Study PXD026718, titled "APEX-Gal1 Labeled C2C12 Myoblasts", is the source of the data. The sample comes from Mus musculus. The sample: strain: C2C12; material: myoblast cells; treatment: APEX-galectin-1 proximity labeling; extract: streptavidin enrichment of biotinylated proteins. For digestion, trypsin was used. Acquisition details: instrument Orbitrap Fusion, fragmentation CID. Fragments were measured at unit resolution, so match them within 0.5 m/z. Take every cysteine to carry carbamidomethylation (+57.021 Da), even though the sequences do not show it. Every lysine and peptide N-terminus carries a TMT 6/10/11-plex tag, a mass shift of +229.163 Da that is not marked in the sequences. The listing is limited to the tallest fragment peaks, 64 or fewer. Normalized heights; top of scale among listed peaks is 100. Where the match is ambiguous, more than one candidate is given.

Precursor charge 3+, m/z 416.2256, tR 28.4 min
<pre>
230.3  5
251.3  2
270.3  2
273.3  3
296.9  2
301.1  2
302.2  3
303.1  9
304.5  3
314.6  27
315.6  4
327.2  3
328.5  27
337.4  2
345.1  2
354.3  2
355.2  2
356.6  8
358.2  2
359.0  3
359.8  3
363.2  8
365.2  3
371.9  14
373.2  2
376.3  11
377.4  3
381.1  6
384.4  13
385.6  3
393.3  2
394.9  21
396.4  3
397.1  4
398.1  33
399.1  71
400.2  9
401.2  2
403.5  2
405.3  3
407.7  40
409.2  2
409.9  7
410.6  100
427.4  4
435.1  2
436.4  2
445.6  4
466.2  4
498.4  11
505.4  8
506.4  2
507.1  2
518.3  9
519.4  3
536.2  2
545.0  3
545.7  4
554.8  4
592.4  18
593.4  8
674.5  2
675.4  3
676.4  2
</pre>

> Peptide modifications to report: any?
No, there is none to report.

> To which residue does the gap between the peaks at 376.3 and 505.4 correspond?
The peaks are 129.1 apart, matching glutamate (E) with residue mass 129.0.

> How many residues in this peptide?
7 amino acid residues.

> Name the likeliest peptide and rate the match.
GCAHSEK
Estimated probability: 0.90

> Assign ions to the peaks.
  328.5 b4^2+
  371.9 b5^2+
  376.3 y1
  377.4 y1 13C
  410.6 precursor-H2O^3+
  505.4 y2
  506.4 y2 13C
  518.3 b3
  519.4 b3 13C
  592.4 y3
  593.4 y3 13C

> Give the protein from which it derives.
Urokinase plasminogen activator surface receptor (Plaur, P35456), residues 67 to 73.

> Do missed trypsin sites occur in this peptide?
It has none.

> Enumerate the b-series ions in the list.
b3, b4 and b5.